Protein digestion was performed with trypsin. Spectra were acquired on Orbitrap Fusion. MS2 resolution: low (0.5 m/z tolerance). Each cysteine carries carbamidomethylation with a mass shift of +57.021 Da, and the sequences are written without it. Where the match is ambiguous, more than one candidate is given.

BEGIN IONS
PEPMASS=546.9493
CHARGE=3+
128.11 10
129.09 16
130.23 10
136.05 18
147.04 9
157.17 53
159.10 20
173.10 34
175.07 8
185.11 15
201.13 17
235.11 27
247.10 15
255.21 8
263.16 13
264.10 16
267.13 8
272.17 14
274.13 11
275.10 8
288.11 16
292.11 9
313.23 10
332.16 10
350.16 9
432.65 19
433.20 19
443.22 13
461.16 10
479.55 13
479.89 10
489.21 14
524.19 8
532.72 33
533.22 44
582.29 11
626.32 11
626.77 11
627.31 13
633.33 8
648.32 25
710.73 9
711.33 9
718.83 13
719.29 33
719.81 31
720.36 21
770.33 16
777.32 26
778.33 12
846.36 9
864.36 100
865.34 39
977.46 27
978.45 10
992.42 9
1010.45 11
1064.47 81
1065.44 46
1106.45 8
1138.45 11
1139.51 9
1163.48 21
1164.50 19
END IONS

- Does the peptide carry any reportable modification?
  Negative.

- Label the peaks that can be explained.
  175.07: y1 +R
533.22: y4 +TKE
267.13: y4(2+)
648.32: y5 +D
777.32: y6 +E
864.36: y7 +S
433.20: y7(2+)
977.46: y8 +L
489.21: y8(2+)
1064.47: y9 +S
532.72: y9(2+)
1163.48: y10 +V
582.29: y10(2+)
185.11: b2 +AL
313.23: b3 +Q
1106.45: b10
846.36: y7-H2O
718.83: y12-H2O(2+)
136.05: immonium Y
778.33: y6 M+1
865.34: y7 M+1
978.45: y8 M+1
1065.44: y9 M+1
1164.50: y10 M+1

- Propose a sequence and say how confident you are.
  {"ALQYVSLSEDTKER": 0.99}

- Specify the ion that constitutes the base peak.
  That peak, m/z 864.36, is y7: the last 7 residues (SEDTKER), charge 1+.

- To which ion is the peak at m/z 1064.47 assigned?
  The identity of the m/z 1064.47 peak is y9: the last 9 residues (SLSEDTKER), charge 1+.